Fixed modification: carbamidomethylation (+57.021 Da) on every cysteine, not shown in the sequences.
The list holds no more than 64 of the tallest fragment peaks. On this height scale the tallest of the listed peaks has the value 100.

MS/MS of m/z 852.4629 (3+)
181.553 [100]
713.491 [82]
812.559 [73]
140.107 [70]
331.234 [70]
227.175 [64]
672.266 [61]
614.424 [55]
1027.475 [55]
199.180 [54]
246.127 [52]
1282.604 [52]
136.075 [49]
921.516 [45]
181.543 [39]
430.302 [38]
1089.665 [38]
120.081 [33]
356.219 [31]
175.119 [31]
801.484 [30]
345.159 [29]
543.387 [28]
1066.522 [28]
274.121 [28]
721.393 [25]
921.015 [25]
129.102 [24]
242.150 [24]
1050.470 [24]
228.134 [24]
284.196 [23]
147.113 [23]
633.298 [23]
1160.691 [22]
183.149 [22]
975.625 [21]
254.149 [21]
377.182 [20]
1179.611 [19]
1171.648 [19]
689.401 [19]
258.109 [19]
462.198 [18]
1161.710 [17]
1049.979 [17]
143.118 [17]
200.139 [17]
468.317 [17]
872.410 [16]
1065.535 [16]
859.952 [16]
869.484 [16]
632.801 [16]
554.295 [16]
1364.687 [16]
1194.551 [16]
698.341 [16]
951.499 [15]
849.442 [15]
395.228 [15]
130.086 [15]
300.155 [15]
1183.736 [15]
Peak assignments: y1 (147.113); y2 (331.234); y3 (430.302); y4 (543.387); y5 (614.424); y6 (713.491); y7 (812.559); y8 (975.625); y9 (1089.665); b2 (227.175); b3 (356.219); b9 (1027.475); b12 (1282.604); y1-H2O (129.102); y1-NH3 (130.086); a2 (199.180); int(VAL) (284.196); int(NYV) (377.182); int(ALVK[Propionyl]) (468.317); int(PSALAN) (554.295); int(PICDAD) (672.266); imm. Y (136.075)
Suggested sequence: LLEPICDADPSALANYVVALVK[Propionyl]K 90%
Modifications: propionylation on K22
Molecular formula: C116H191N27O35S
Mass error: -1.9 ppm
Share of listed intensity explained: 46%
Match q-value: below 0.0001
Observed mass: 2554.367 Da

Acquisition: Species in the dataset: Escherichia coli and Homo sapiens. The sample: strain: A549; material: cells; treatment: 4% formaldehyde fixation; dose: 1 mM labeling reagent; time: 30 min labeling; medium: Ham's F-12K with 10% FBS. The peptides result from digestion with trypsin. The instrument in this experiment was Orbitrap Eclipse; ions were fragmented by HCD.